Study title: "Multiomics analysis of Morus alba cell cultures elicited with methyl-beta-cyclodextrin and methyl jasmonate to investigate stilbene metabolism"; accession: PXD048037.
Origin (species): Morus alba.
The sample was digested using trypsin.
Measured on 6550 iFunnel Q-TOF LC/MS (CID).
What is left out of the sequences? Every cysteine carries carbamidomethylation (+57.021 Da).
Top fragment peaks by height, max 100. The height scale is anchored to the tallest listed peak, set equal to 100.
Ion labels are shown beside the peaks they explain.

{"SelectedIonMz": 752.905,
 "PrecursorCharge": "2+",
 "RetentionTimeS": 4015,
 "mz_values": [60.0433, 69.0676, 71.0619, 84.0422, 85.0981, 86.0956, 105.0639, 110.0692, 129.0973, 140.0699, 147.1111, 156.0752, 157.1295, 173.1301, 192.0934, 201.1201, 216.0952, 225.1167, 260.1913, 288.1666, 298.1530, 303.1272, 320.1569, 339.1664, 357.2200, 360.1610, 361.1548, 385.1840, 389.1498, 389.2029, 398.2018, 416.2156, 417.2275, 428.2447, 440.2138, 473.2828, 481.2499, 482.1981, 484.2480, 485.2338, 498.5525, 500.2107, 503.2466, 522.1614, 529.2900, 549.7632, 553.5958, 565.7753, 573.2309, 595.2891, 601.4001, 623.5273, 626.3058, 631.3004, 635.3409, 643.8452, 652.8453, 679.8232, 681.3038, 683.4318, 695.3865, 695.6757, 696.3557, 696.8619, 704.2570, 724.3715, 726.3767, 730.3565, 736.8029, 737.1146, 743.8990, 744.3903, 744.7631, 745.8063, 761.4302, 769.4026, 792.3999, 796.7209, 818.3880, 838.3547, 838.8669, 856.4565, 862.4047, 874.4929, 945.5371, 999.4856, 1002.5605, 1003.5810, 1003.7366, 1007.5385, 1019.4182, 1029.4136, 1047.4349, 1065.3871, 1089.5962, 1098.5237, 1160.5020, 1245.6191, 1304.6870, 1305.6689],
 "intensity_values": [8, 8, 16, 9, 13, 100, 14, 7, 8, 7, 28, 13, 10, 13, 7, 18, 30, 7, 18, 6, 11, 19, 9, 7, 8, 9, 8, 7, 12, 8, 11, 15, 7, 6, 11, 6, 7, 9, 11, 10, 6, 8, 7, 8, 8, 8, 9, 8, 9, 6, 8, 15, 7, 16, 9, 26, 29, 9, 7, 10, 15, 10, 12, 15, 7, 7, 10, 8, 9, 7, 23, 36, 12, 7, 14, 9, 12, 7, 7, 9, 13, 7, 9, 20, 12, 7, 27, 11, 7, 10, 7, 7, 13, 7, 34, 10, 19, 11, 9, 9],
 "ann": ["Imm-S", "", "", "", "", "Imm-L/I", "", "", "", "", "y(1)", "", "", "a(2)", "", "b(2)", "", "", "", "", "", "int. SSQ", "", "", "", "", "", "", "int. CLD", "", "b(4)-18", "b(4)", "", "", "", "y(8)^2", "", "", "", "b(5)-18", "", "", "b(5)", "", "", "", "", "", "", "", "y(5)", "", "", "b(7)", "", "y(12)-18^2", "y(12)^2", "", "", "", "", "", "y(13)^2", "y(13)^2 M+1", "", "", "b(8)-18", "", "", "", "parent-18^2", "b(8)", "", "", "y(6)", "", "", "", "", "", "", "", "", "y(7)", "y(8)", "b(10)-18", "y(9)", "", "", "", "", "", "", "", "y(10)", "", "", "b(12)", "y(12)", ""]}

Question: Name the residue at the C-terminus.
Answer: K = lysine.

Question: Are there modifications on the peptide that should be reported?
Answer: Negative.

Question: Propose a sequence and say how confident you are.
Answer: {"ISSQSGAICLDILK": "99%"}